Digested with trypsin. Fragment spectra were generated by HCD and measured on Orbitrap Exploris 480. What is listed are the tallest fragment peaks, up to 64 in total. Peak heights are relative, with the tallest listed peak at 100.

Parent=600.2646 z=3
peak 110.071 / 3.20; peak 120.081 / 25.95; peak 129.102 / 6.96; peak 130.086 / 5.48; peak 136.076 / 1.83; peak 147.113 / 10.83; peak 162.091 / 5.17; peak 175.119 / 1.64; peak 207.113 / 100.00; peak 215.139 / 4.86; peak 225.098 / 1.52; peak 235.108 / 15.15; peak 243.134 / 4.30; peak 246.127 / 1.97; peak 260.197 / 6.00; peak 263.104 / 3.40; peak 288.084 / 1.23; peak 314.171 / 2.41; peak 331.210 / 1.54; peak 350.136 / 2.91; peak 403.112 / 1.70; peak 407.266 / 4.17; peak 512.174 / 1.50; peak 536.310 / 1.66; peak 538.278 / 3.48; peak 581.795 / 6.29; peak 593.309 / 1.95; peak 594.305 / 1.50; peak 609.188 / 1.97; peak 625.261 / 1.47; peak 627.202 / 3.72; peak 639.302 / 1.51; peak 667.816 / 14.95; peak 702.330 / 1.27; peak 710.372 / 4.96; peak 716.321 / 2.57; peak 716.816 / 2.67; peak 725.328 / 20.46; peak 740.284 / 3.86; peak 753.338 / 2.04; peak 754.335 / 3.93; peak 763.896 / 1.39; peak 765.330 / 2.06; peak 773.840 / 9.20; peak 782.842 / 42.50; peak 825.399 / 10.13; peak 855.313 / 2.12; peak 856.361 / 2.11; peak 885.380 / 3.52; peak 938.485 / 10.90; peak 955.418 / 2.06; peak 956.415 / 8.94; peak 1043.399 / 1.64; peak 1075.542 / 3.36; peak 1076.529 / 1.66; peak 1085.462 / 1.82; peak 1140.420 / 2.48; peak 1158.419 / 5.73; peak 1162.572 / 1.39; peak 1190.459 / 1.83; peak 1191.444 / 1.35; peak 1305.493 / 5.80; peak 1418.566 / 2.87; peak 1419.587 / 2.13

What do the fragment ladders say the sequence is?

The neutral mass of the precursor (m/z 600.2646, 3+) is 1797.772 Da.

Start at 19.018 (water plus a proton) and follow the y series from the C-terminus:
y1 147.113: +128.095 = K
y2 260.197: +113.084 = L/I
y3 407.266: +147.069 = F
y4 536.310: +129.044 = E
y6 710.372: +174.062 = perhaps S + S
y7 825.399: +115.027 = D
y8 938.485: +113.086 = L/I
y9 1075.542: +137.057 = H
y10 1162.572: +87.030 = S
MH+ minus the last y ion: 636.21 = residues not identified by this step

The b ions, taken from the N-terminus, build up from a proton (1.007):
b2 235.108: +234.101 = perhaps A + Y, or F + S, or H + P (order unknown)
b3 350.136: +115.028 = D

The complement of y 1162.572 lies 287.08 from b 350.136: residues not identified by this step

These steps get as far as [234.101]D[287.08]SHLD[174.062]EFLK, leaving the gaps open. Each L may be isoleucine.

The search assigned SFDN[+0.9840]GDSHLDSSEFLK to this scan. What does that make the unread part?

Gap 234.101 -> SF (234.100)
Gap 287.08 -> N[+0.9840]GD (287.075)
Gap 174.062 -> SS (174.064)
The peptide's calculated mass is 1797.769 Da.

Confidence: 99%
Ion assignments: immonium H (110.07) | immonium F (120.08) | y1-18 (129.10) | y1-17 (130.09) | y1 (147.11) | a2 (207.11) | int SH (225.10) | b2 (235.11) | y2 (260.20) | int FD (263.10) | int DN[+0.9840]G (288.08) | b3 (350.14) | int DN[+0.9840]GD (403.11) | y3 (407.27) | y4 (536.31) | y9(2+) (538.28) | y10(2+) (581.80) | y11(2+) (639.30) | y12(2+) (667.82) | y6 (710.37) | y13-18(2+) (716.32) | y13-17(2+) (716.82) | y13(2+) (725.33) | y14-18(2+) (773.84) | y14(2+) (782.84) | y7 (825.40) | y8 (938.49) | y9 (1075.54) | y10 (1162.57)